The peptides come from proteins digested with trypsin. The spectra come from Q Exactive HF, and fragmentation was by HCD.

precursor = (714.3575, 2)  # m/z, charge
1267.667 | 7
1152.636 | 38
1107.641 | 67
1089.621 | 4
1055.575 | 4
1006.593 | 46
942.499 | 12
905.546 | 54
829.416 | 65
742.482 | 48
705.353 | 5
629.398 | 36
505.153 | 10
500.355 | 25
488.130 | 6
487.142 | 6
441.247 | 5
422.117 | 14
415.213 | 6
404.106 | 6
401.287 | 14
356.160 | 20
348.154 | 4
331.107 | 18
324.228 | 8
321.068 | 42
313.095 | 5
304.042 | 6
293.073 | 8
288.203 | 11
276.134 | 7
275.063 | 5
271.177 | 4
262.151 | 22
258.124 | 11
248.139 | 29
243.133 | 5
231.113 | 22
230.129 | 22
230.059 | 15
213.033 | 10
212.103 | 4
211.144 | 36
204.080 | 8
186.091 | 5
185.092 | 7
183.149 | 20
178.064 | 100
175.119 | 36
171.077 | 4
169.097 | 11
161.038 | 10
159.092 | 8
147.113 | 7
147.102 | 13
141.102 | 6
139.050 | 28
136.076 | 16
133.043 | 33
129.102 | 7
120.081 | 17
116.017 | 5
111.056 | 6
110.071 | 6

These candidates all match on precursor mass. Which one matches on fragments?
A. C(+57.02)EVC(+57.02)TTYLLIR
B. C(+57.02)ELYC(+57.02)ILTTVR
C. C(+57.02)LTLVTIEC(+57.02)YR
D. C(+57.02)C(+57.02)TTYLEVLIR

(D)

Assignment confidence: secure
Fragment assignments:
mz,ion
133.04,a1
136.08,imm. Y
175.12,y1
243.13,internal-LE
271.18,y2-NH3
288.20,y2
293.07,a2
321.07,b2
401.29,y3
404.11,b3-H2O
422.12,b3
500.36,y4
505.15,b4-H2O
629.40,y5
705.35,precursor-H2O++
742.48,y6
905.55,y7
1006.59,y8
1089.62,y9-H2O
1107.64,y9
1267.67,y10